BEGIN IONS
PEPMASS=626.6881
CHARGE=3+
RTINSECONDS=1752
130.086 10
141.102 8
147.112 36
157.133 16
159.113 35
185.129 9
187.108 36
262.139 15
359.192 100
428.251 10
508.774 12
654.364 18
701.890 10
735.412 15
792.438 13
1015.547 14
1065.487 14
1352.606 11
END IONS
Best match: LAKDHGLKPAEFIVPDK
Reliability: secure, 99%
Close rivals: n/a
PTMs: none; Calculated monoisotopic mass: 1877.0411 Da; Precursor error: +0.7 ppm; Bond coverage: 8 of 16; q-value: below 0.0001; Protein's organism: Caulobacter vibrioides; Neutral mass: 1877.042 Da; Residues whose order the peaks leave open: L1-A2, K3-D4, H5-L7, P9-F12, I13-V14
Fragment annotation:
y(1)-NH3	130.086
y(1)	147.112
a(2)	157.133
b(2)	185.129
y(2)	262.139
y(3)	359.192
b(4)	428.251
b(12)(2+)	654.364
b(13)-H2O(2+)	701.890
b(7)	735.412
y(9)	1015.547

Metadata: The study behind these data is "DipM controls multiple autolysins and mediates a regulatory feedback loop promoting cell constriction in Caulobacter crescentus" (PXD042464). Organism(s): Caulobacter vibrioides. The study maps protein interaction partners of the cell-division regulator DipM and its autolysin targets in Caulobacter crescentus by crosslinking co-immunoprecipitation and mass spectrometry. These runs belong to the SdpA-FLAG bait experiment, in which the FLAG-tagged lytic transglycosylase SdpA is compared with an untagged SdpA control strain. Sample conditions: strain: NA1000 derivative; material: cells; extract: anti-FLAG co-immunoprecipitation after formaldehyde crosslinking. Enzyme: trypsin. The mass spectrometer used was Q Exactive Plus, with HCD as the fragmentation method.